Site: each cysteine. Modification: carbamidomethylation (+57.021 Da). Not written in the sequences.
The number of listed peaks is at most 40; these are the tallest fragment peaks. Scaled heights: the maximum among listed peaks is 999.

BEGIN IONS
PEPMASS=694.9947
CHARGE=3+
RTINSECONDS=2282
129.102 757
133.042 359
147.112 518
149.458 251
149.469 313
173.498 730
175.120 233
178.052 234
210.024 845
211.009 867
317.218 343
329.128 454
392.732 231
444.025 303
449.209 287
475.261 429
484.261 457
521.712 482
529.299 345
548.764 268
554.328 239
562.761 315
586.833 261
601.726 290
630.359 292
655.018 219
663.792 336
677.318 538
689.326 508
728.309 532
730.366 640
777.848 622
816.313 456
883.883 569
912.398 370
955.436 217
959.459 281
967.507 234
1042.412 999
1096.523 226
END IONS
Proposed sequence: RDCAVKPCHSDEVPDGIK
Probability: 99%
Mods: only the fixed ones
Molecular formula: C85H139N27O30S2
Calculated mass: 2081.9623 Da
Mass error: +0.0 ppm
Explained intensity: 46%
Backbone bonds with an ion: 9 of 17
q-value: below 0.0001
Observed mass: 2081.962 Da
Peaks accounted for: 129.102 -> y1-H2O, 133.042 -> imm C(cam), 147.112 -> y1, 317.218 -> y3, 529.299 -> y5, 548.764 -> y10^2+, 562.761 -> b9^2+, 663.792 -> b11^2+, 677.318 -> y12^2+, 689.326 -> prec-NH3^3+, 728.309 -> b12^2+, 730.366 -> b6, 777.848 -> b13^2+, 883.883 -> b15^2+, 912.398 -> b16^2+, 955.436 -> y17-NH3^2+, 959.459 -> y9, 1096.523 -> y10

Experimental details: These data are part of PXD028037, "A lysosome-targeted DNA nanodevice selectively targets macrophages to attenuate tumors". Sample source (organism): Mus musculus. Protease for the digest: trypsin. Instrument used: Orbitrap Fusion Lumos. Fragmentation used: HCD.